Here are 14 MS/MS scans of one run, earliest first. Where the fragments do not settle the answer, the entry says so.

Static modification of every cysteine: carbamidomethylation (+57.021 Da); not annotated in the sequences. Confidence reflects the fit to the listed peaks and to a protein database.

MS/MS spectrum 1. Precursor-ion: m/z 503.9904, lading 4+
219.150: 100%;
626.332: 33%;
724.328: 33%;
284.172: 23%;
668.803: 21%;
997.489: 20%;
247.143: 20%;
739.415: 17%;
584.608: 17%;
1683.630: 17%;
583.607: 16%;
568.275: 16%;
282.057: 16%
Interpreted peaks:
284.172 → y(2) +HK
626.332 → y(5) +N[+0.9840]NL
739.415 → y(6) +I
997.489 → y(8) +EE
668.803 → y(11)++ +SDH
247.143 → b(2) +FV
724.328 → y(12)-NH3++
219.150 → a(2)
ID: FVQSSQSDHEEIN[+0.9840]NLHK - low, 50%; alternatively FVQSSQSDHEEINN[+0.9840]LHK - low, 40%

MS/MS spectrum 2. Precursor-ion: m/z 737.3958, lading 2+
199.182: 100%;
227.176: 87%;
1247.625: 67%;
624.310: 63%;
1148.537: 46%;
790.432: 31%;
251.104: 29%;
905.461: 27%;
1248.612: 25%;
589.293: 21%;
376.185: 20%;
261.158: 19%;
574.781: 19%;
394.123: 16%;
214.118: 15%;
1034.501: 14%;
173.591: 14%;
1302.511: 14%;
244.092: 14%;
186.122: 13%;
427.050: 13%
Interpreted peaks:
790.432 → y(7)
905.461 → y(8) +N[+0.9840]
1034.501 → y(9) +E
1148.537 → y(10) +N
574.781 → y(10)++
1247.625 → y(11) +V
624.310 → y(11)++
227.176 → b(2) +II
199.182 → a(2)
186.122 → internal-GK
214.118 → internal-VN
244.092 → internal-NE
ID: IIVNEN[+0.9840]GKEETVK - high, 90%
Monoisotopic mass: 1472.7722 Da
Bond coverage: 5 of 12
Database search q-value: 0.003
Order taken from the database: G7-K13

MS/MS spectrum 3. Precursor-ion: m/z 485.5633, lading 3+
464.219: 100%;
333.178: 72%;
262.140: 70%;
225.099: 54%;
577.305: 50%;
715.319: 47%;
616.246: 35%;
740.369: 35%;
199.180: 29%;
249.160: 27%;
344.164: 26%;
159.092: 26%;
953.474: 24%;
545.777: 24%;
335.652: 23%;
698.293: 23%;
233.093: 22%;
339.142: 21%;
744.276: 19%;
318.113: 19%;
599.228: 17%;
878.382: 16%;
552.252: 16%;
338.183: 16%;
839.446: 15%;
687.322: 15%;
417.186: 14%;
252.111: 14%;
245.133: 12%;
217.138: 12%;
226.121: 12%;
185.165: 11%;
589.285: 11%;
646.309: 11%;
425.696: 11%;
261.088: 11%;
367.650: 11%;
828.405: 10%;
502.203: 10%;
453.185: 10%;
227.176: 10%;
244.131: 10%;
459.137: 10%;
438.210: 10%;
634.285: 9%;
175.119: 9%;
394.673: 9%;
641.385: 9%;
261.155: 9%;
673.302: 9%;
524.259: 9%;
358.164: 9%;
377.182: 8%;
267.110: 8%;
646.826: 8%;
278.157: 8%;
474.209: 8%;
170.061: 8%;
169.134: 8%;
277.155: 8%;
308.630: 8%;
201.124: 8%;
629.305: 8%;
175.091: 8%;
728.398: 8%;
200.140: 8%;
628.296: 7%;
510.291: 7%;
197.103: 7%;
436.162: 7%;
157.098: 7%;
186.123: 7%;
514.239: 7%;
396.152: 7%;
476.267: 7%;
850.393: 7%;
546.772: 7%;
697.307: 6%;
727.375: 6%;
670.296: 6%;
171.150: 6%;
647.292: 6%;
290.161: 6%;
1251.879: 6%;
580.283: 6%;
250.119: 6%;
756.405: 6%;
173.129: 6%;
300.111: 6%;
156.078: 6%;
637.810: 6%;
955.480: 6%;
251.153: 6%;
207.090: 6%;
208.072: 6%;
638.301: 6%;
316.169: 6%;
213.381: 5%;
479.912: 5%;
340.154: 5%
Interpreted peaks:
262.140 → y(2) +DK
333.178 → y(3) +A
464.219 → y(4) +M
577.305 → y(5) +I
740.369 → y(6) +Y
839.446 → y(7) +V
953.474 → y(8) +N
545.777 → y(9)++ +H
589.285 → y(10)++ +S
646.309 → y(11)++ +N
502.203 → b(4)
616.246 → b(5) +N
308.630 → b(5)++
715.319 → b(6) +V
358.164 → b(6)++
878.382 → b(7) +Y
244.131 → y(2)-H2O
580.283 → y(10)-H2O++
261.088 → b(2)-NH3
599.228 → b(5)-NH3
300.111 → b(5)-NH3++
697.307 → b(6)-H2O
698.293 → b(6)-NH3
250.119 → a(2)
474.209 → a(4)
687.322 → a(6)
850.393 → a(7)
197.103 → internal-SH-CO
207.090 → internal-SH-H2O
217.138 → internal-IM-CO
225.099 → internal-SH
245.133 → internal-IM
249.160 → internal-YI-CO
252.111 → internal-HN
277.155 → internal-YI
316.169 → internal-IMA
318.113 → internal-MAD
339.142 → internal-NSH
377.182 → internal-NVY
438.210 → internal-SHNV
453.185 → internal-NSHN
514.239 → internal-HNVY
ID: YNSHNVYIMADK - very high, 99%
Monoisotopic mass: 1453.6660 Da
Bond coverage: 10 of 11
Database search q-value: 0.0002
Peptide ends: one end was not made by the enzyme
Order taken from the database: D11-K12

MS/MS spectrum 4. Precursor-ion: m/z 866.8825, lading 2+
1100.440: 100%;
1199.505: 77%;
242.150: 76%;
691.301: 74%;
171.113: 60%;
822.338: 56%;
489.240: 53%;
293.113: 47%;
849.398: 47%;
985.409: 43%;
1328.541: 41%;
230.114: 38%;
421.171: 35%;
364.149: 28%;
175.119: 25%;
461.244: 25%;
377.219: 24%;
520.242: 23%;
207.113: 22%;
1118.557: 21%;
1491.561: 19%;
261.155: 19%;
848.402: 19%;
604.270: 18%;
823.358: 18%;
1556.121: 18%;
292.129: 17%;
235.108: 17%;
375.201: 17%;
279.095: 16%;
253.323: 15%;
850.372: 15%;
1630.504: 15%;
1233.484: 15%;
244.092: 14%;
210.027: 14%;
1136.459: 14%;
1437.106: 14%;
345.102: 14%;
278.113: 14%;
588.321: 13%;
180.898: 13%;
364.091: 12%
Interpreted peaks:
261.155 → y(2) +NK
375.201 → y(3) +N
489.240 → y(4) +N
604.270 → y(5) +D
691.301 → y(6) +S
822.338 → y(7) +M
985.409 → y(8) +Y
1100.440 → y(9) +D
1199.505 → y(10) +V
1328.541 → y(11) +E
171.113 → b(2) +IG
242.150 → b(3) +A
207.113 → internal-AY-CO
235.108 → internal-AY
279.095 → internal-DY
292.129 → internal-GAY
293.113 → internal-YE
364.149 → internal-AYE
421.171 → internal-GAYE
ID: IGAYEVDYMSDNNNK - very high, 99%
Monoisotopic mass: 1731.7410 Da
Bond coverage: 12 of 14
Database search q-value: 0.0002
Peptide ends: one end was not made by the enzyme
Order taken from the database: I1-G2, N14-K15

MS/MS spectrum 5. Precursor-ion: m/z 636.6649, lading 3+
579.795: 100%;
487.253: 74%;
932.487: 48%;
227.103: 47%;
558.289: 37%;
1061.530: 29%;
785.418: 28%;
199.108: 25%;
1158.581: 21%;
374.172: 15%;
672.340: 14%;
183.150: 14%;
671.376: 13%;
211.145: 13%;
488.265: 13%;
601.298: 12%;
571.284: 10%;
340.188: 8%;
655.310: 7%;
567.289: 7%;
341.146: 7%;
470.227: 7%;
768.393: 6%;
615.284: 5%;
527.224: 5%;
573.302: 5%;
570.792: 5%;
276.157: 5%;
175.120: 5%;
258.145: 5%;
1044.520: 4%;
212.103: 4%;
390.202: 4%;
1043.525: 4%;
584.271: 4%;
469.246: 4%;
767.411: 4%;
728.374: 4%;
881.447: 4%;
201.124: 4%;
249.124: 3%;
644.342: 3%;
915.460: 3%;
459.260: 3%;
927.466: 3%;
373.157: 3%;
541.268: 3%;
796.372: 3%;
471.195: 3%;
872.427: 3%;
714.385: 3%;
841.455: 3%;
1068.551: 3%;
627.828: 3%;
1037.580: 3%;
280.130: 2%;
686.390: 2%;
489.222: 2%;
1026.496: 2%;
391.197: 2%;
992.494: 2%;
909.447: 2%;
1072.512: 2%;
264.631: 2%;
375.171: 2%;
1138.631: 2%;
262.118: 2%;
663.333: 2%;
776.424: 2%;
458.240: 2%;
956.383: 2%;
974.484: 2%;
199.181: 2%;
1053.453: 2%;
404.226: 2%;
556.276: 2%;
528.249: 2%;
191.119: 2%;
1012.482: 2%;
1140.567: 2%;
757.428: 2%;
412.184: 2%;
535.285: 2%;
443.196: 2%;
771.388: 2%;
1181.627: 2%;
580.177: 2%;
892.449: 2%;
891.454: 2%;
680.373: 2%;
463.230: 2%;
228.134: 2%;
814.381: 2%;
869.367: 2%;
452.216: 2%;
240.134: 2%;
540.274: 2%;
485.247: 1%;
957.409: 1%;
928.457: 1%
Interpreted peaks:
175.120 → y(1) +R
404.226 → y(3) +TQ
567.289 → y(4) +Y
680.373 → y(5) +L
767.411 → y(6) +S
881.447 → y(7) +N
814.381 → b(7)
927.466 → b(8) +L
1140.567 → b(10) +VN
570.792 → b(10)++
663.333 → y(5)-NH3
796.372 → b(7)-H2O
909.447 → b(8)-H2O
201.124 → a(2)
258.145 → a(3)
ID: EVGVHEYLVNSLYTQR picked at isotope +1 - low, 55%; alternatively other - low, 45%

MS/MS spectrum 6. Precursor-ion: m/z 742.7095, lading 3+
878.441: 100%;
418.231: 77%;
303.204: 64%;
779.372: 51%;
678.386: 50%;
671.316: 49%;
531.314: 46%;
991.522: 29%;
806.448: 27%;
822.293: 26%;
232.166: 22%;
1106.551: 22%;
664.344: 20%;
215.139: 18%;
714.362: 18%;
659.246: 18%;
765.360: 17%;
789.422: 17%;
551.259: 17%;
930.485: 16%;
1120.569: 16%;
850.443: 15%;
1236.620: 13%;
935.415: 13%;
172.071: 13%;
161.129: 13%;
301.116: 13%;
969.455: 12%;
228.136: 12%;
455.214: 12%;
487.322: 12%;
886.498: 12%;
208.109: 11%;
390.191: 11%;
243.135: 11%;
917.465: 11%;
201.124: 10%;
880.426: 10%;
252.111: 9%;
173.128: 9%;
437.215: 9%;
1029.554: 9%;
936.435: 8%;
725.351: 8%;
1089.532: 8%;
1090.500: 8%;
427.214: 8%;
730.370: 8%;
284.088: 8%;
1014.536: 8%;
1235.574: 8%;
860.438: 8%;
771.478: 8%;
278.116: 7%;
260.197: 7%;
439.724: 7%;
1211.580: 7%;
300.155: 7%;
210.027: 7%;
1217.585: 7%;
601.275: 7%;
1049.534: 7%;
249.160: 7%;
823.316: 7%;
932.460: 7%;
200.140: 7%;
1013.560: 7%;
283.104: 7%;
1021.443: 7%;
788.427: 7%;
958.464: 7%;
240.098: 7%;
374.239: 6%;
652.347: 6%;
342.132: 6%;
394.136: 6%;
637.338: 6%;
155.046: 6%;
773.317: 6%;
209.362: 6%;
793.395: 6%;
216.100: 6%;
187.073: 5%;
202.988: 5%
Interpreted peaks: none made
ID: unassigned

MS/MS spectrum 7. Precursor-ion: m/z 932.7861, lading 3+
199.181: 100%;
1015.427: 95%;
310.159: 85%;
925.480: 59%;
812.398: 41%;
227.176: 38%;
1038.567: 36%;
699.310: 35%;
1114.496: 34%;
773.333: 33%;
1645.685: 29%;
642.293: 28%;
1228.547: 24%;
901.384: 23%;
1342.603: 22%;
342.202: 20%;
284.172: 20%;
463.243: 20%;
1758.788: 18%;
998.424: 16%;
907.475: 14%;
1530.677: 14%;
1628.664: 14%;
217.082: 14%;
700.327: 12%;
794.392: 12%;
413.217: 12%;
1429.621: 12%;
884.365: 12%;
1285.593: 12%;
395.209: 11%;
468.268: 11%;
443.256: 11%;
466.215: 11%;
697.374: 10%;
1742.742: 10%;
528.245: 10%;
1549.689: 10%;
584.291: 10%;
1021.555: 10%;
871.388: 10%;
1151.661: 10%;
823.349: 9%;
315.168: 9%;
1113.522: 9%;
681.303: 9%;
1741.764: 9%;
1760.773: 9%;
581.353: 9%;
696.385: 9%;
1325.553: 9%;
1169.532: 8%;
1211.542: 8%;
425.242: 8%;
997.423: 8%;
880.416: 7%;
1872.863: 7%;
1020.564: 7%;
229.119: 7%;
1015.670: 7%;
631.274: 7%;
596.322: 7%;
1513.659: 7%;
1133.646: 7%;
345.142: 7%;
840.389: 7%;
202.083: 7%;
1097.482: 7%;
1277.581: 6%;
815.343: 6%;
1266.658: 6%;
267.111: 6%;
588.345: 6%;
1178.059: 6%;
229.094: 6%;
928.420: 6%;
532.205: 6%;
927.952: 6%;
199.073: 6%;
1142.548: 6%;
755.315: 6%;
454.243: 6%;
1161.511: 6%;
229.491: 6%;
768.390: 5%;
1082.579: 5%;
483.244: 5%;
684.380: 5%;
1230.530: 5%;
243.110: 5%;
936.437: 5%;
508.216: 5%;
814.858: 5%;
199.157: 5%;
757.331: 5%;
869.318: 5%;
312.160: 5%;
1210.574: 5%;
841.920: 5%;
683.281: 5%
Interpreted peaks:
284.172 → y(2) +HK
413.217 → y(3) +E
528.245 → y(4) +D
642.293 → y(5) +N
773.333 → y(6) +M
901.384 → y(7) +Q
1015.427 → y(8) +N
508.216 → y(8)++
1114.496 → y(9) +V
1228.547 → y(10) +N
1342.603 → y(11) +N
1429.621 → y(12) +S
1530.677 → y(13) +T
1645.685 → y(14) +D
823.349 → y(14)++
1758.788 → y(15) +I
936.437 → y(16)++ +I
1113.522 → y(17)++ +K[+226.0776]
1285.593 → y(20)++ +DTQ
227.176 → b(2) +II
342.202 → b(3) +D
443.256 → b(4) +T
925.480 → b(6) +QK[+226.0776]
463.243 → b(6)++
1038.567 → b(7) +I
1151.661 → b(8) +I
1266.658 → b(9) +D
841.920 → b(13)++
395.209 → y(3)-H2O
755.315 → y(6)-H2O
884.365 → y(7)-NH3
997.423 → y(8)-H2O
1097.482 → y(9)-NH3
1325.553 → y(11)-NH3
1513.659 → y(13)-NH3
757.331 → y(13)-NH3++
1628.664 → y(14)-NH3
1741.764 → y(15)-NH3
871.388 → y(15)-NH3++
425.242 → b(4)-H2O
907.475 → b(6)-H2O
454.243 → b(6)-H2O++
1020.564 → b(7)-H2O
1021.555 → b(7)-NH3
1133.646 → b(8)-H2O
199.181 → a(2)
199.073 → internal-DT-H2O
202.083 → internal-SN
217.082 → internal-DT
229.094 → internal-NN
229.119 → internal-ID
243.110 → internal-NQ
267.111 → internal-EH
345.142 → internal-DTQ
468.268 → internal-K[+226.0776]I
483.244 → internal-QK[+226.0776]
581.353 → internal-K[+226.0776]II
584.291 → internal-TQK[+226.0776]
596.322 → internal-QK[+226.0776]I
697.374 → internal-TQK[+226.0776]I
ID: IIDTQK[+226.0776]IIDTSNNVNQMNDEHK - high, 90%
Monoisotopic mass: 2795.3218 Da
Bond coverage: 19 of 21
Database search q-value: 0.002
Order taken from the database: H21-K22

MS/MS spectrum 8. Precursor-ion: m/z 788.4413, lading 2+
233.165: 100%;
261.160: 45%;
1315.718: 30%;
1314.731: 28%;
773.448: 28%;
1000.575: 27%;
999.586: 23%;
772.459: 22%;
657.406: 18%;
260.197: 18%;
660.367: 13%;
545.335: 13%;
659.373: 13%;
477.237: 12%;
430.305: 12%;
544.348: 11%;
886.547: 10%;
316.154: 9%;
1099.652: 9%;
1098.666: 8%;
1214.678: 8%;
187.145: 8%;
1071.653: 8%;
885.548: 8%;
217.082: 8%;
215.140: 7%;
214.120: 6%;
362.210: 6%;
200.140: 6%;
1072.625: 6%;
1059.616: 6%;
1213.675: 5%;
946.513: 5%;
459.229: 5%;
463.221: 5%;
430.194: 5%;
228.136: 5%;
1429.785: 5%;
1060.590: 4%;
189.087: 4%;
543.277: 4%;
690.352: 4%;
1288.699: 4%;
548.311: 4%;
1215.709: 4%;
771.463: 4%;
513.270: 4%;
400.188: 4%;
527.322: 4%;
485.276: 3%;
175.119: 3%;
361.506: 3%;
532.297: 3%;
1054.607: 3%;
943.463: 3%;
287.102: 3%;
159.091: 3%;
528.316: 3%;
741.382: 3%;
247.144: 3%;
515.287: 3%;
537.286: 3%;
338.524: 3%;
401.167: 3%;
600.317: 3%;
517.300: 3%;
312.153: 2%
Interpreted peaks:
260.197 → y(2) +IK
430.305 → y(4) +GI
544.348 → y(5) +N
659.373 → y(6) +D
772.459 → y(7) +L
885.548 → y(8) +I
1000.575 → y(9) +N[+0.9840]
1099.652 → y(10) +V
1214.678 → y(11) +D
1315.718 → y(12) +T
261.160 → b(2) +FI
362.210 → b(3) +T
477.237 → b(4) +D
1429.785 → b(13)
527.322 → y(5)-NH3
459.229 → b(4)-H2O
233.165 → a(2)
187.145 → internal-IT-CO
189.087 → internal-TD-CO
215.140 → internal-IT
217.082 → internal-TD
287.102 → internal-DNG
316.154 → internal-TDV
400.188 → internal-LDNG
ID: FITDVN[+0.9840]ILDNGIIK - very low, 35%; alternatively FITDVNILDNGIIK picked at isotope +1 - very low, 30%; alternatively FITDVNILDN[+0.9840]GIIK - very low, 30%

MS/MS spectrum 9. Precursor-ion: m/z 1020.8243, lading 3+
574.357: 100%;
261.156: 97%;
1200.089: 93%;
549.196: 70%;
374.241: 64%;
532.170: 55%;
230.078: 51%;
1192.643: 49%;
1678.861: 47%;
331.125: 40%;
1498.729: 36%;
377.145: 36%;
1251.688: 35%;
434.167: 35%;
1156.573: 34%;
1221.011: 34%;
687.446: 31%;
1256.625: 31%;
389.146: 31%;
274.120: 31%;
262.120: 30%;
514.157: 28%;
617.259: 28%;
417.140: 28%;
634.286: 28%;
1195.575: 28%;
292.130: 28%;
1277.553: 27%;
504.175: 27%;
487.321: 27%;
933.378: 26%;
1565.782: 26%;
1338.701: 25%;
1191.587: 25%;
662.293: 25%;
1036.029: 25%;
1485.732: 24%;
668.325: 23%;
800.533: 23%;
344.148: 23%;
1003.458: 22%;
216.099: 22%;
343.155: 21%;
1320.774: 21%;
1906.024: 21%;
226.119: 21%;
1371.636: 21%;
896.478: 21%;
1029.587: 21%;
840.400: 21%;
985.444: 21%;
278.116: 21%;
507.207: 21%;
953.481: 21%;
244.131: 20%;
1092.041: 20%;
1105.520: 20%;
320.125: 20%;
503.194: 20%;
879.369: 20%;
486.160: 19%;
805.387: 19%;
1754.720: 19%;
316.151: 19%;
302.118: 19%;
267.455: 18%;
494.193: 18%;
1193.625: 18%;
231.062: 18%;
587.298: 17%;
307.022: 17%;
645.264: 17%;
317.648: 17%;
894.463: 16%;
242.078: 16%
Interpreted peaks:
261.156 → y(2) +NK
374.241 → y(3) +L
487.321 → y(4) +L
574.357 → y(5) +S
687.446 → y(6) +I
800.533 → y(7) +L
1029.587 → y(9) +ND
1192.643 → y(10) +Y
1320.774 → y(11) +K
1678.861 → y(14) +NDE
896.478 → y(15)++ +I
1906.024 → y(16) +N
953.481 → y(16)++
1092.041 → y(18)++ +NY
1156.573 → y(19)++ +E
1200.089 → y(20)++ +S
1256.625 → y(21)++ +I
320.125 → b(3) +N[+0.9840]GF
434.167 → b(4) +N
549.196 → b(5) +D
244.131 → y(2)-NH3
1191.587 → y(20)-NH3++
302.118 → b(3)-H2O
417.140 → b(4)-NH3
532.170 → b(5)-NH3
645.264 → b(6)-NH3
292.130 → a(3)
230.078 → internal-ND
262.120 → internal-FN
278.116 → internal-NY
316.151 → internal-DIS
331.125 → internal-SEN
377.145 → internal-FND
ID: N[+0.9840]GFNDISENYNINDEKYNDLISLLNK - high, 95%
Monoisotopic mass: 3059.4360 Da
Bond coverage: 18 of 25
Order taken from the database: N1-F3, N9-Y10, N13-E15, N18-D19, N25-K26

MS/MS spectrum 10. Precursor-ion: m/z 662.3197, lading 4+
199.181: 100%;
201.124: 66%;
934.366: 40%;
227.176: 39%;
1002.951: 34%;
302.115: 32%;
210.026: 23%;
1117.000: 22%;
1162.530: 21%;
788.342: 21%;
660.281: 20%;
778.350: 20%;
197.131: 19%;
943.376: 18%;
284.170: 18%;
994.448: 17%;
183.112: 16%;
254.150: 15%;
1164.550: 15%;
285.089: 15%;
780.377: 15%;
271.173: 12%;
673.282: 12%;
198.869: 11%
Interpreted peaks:
284.170 → y(2) +HK
660.281 → y(5) +CDT
788.342 → y(6) +Q
1162.530 → y(9) +FNL
780.377 → y(12)++ +FHI
1002.951 → y(16)++
1117.000 → y(18)++ +DI
227.176 → b(2) +LL
994.448 → y(16)-NH3++
199.181 → a(2)
302.115 → internal-WD
ID: LLWDINTDDFHIFNLQCDTHK picked at isotope +1 - high, 90%
Monoisotopic mass: 2644.2380 Da
Bond coverage: 8 of 20
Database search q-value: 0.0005
Order taken from the database: D4-I5, N6-D9, F10-I12, F13-L15, C17-T19, H20-K21

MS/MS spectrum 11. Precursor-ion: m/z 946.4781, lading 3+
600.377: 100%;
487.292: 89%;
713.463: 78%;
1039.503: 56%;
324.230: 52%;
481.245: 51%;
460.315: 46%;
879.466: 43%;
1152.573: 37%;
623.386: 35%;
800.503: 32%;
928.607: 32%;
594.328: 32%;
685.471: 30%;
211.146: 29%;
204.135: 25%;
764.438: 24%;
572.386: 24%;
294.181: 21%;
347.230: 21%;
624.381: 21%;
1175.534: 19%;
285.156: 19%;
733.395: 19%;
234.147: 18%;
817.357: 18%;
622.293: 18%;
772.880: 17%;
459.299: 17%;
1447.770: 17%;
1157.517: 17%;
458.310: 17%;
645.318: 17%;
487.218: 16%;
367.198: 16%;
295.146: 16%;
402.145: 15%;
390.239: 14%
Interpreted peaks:
204.135 → y(2) +GK
367.198 → y(3) +Y
481.245 → y(4) +N
594.328 → y(5) +I
764.438 → y(7) +GI
879.466 → y(8) +N[+0.9840]
1039.503 → y(9) +C
1152.573 → y(10) +L
1175.534 → b(11)
1157.517 → b(11)-H2O
285.156 → internal-IGN
ID: ETKPAFGAEEDIIGNLLCN[+0.9840]GIINYGK - high, 90%
Monoisotopic mass: 2836.3953 Da
Bond coverage: 9 of 25
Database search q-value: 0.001
Order taken from the database: E1-D11, I12-L16, G20-I21, G25-K26

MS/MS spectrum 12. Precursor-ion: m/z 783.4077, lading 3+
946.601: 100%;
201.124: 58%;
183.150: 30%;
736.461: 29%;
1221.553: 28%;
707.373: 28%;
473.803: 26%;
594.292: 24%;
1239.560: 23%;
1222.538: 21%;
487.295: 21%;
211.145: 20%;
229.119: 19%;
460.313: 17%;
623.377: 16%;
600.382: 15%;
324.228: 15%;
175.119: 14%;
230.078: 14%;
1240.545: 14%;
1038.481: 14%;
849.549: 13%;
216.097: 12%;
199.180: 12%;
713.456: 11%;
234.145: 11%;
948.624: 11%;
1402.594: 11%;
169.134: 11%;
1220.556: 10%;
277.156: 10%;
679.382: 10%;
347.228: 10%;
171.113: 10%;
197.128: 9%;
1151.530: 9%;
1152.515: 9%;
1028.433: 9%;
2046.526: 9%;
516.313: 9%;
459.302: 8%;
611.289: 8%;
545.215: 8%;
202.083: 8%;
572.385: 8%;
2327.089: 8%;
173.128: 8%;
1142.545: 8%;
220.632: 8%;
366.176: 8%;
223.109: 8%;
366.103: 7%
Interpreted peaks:
234.145 → y(2) +SK
347.228 → y(3) +L
460.313 → y(4) +L
623.377 → y(5) +Y
736.461 → y(6) +L
849.549 → y(7) +L
946.601 → y(8) +P
473.803 → y(8)++
229.119 → b(2) +DI
594.292 → b(5) +VEH
707.373 → b(6) +I
1038.481 → b(9) +N[+0.9840]TD
1152.515 → b(10) +N
1239.560 → b(11) +S
1402.594 → b(12) +Y
1221.553 → b(11)-H2O
1222.538 → b(11)-NH3
201.124 → a(2)
679.382 → a(6)
183.150 → internal-PL-CO
202.083 → internal-NS
211.145 → internal-PL
230.078 → internal-DN
277.156 → internal-LY
324.228 → internal-PLL
366.176 → internal-VEH
487.295 → internal-YPLL
713.456 → internal-PLLYLL
ID: DIVEHIN[+0.9840]TDNSYPLLYLLSK - high, 85%; alternatively DIVEHINTDN[+0.9840]SYPLLYLLSK - very low, 10%
Monoisotopic mass: 2347.1947 Da
Bond coverage: 13 of 19
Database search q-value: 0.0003
Order taken from the database: D1-I2, V3-H5, N7-D9, S19-K20

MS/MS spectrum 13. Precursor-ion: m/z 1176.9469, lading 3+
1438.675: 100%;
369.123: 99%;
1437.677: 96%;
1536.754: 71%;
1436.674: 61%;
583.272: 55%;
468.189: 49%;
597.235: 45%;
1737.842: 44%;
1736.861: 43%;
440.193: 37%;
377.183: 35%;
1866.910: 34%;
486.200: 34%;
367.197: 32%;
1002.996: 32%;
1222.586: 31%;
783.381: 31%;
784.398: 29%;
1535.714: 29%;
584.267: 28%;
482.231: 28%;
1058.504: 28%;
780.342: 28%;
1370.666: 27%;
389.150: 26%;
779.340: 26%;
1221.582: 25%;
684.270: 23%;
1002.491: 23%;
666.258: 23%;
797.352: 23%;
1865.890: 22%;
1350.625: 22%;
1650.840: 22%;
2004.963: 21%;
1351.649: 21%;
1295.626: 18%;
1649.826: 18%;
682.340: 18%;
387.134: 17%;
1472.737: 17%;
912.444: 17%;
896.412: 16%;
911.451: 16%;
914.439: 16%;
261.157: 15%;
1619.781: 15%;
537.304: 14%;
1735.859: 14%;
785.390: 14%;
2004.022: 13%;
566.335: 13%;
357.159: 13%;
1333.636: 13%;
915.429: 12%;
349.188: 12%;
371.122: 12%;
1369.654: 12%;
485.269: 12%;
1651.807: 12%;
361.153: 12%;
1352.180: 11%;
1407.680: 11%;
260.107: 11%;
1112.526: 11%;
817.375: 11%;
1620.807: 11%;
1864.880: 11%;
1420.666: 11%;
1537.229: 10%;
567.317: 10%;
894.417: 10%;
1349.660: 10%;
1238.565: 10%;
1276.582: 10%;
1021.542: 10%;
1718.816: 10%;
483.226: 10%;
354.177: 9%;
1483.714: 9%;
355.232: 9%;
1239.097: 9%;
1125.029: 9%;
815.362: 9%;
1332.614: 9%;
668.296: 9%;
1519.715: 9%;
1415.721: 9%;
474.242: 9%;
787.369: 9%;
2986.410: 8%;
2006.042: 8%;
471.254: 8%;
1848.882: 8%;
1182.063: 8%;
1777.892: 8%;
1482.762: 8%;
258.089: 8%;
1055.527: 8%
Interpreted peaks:
261.157 → y(2) +NK
537.304 → y(4) +YI
1483.714 → y(12)
2004.963 → y(17)
1002.996 → y(17)++
1125.029 → y(19)++ +ED
1239.097 → y(21)++ +DI
1295.626 → y(22)++ +I
1352.180 → y(23)++ +L
1472.737 → y(25)++ +LQ
485.269 → b(5)
1407.680 → y(24)-NH3++
354.177 → b(4)-H2O
566.335 → b(6)-H2O
567.317 → b(6)-NH3
ID: IGNSLVLQLIDIEDPSSIHSCTIN[+0.9840]IQEYINK picked at isotope +1 - low, 50%; alternatively IGNSLVLQLIDIEDPSSIHSCTINIQ[+0.9840]EYINK picked at isotope +1 - very low, 15%; alternatively other - very low, 35%

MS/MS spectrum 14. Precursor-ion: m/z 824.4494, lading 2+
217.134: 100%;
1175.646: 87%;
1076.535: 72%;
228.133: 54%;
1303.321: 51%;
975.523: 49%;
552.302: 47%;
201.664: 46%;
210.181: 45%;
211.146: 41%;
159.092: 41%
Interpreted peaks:
552.302 → y(4)
975.523 → y(7) +FYI
1175.646 → y(9) +SI
228.133 → b(2) +LN
ID: LNPFSIFYIYEIK picked at isotope +1 - high, 90%
Monoisotopic mass: 1645.8756 Da
Bond coverage: 4 of 12
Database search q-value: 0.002
Order taken from the database: L1-N2, P3-F4, S5-I6, F7-I9, Y10-K13

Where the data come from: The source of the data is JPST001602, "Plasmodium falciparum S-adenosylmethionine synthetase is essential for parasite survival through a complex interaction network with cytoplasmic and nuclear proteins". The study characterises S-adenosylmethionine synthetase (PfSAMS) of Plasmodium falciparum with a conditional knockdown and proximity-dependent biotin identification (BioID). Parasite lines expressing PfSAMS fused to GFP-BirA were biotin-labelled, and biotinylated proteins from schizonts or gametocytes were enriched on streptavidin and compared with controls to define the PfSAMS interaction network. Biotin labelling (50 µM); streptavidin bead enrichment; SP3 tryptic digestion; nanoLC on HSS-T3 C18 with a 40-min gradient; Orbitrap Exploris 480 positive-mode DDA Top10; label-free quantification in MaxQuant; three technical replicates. Sample conditions: organism: Plasmodium falciparum; strain: NF54; extract: streptavidin pull-down of biotinylated proteins; method: nanoLC-MS/MS Orbitrap Exploris 480 DDA positive mode. Digestion enzyme: trypsin. How were the ions fragmented? By HCD.